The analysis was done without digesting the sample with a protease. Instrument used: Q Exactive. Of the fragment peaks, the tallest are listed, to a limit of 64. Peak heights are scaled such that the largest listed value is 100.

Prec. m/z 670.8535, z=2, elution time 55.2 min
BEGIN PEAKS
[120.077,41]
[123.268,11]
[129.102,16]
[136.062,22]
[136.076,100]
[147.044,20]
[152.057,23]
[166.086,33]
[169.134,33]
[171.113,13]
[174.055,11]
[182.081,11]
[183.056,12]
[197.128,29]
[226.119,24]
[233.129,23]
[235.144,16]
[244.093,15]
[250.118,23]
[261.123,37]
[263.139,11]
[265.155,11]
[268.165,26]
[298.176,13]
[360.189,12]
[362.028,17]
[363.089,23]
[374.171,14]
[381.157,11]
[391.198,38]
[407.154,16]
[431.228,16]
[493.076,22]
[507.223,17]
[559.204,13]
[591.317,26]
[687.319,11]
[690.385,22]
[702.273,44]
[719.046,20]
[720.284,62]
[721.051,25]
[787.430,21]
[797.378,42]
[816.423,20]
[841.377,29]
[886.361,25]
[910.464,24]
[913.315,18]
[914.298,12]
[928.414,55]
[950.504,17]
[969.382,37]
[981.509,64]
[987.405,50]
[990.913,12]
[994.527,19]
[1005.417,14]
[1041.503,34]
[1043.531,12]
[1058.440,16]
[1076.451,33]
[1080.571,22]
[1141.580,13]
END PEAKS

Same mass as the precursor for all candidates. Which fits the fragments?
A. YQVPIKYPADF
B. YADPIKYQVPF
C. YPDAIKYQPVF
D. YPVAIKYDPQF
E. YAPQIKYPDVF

D - YPVAIKYDPQF. A count of matched b and y ions gives 3 for A, 2 for B, 4 for C, 10 for D and 2 for E.

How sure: confident, 99%
Explained peaks: 136.076 [imm. Y], 981.509 [y(8)], 797.378 [y(6)], 391.198 [y(3)], 261.123 [b(2)], 166.086 [y(1)], 268.165 [int. PVA], 910.464 [y(7)], 233.129 [a(2)], 1080.571 [y(9)], 950.504 [b(8)], 431.228 [b(4)], 374.171 [y(3)-NH3], 360.189 [b(3)]